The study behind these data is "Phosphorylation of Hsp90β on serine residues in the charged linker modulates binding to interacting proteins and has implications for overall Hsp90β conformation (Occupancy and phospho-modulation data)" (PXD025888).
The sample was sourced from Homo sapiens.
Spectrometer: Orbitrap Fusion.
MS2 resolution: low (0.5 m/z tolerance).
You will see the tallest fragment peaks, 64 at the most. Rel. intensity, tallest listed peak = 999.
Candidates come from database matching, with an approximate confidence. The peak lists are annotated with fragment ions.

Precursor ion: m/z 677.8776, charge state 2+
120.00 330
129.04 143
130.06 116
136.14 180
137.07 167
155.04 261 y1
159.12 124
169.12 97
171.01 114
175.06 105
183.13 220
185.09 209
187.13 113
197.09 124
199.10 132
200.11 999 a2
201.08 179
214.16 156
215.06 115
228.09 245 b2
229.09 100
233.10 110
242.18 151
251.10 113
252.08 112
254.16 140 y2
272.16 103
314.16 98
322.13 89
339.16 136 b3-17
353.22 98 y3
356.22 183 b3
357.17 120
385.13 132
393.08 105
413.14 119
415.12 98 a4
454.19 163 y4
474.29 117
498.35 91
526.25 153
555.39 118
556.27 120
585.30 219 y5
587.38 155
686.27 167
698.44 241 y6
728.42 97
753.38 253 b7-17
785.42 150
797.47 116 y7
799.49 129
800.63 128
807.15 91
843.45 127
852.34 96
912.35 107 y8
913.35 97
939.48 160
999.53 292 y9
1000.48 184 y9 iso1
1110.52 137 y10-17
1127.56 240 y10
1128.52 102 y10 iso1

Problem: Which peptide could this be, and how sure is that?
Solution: NLQSDVLMTVVK[+8.0142]
ID confidence: 99%
Alternatives: n/a

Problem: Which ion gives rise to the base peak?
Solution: m/z 200.11 is a2: the first 2 residues (NL), charge 1+, minus CO.